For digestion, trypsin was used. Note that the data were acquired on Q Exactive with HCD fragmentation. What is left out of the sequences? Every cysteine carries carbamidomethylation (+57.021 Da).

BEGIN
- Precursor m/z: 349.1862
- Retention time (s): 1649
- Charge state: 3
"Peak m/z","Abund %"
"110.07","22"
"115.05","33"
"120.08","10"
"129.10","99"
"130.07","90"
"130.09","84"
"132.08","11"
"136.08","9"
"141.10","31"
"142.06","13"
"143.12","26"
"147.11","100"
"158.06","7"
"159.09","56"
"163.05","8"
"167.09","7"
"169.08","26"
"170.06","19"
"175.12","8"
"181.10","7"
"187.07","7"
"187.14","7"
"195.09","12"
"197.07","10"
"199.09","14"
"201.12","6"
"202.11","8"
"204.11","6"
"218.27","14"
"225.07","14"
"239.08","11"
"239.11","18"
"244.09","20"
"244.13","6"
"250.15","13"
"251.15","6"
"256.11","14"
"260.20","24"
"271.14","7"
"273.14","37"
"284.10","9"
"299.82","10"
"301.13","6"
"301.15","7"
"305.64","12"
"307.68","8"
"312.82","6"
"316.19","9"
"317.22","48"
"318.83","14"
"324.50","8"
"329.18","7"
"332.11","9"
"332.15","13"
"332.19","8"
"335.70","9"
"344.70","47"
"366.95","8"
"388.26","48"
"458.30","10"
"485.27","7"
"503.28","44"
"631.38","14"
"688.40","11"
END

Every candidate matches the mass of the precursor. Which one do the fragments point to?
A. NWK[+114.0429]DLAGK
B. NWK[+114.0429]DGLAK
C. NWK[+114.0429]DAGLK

NWK[+114.0429]DAGLK, labeled C.

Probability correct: 99%
Labelled peaks: y1-H2O = 129.10; y1-NH3 = 130.09; y1 = 147.11; imm(W) = 159.09; internal-DAG = 244.09; y2 = 260.20; a2 = 273.14; b2-NH3 = 284.10; b2 = 301.13; y3 = 317.22; y4 = 388.26; y5-H2O = 485.27; y5 = 503.28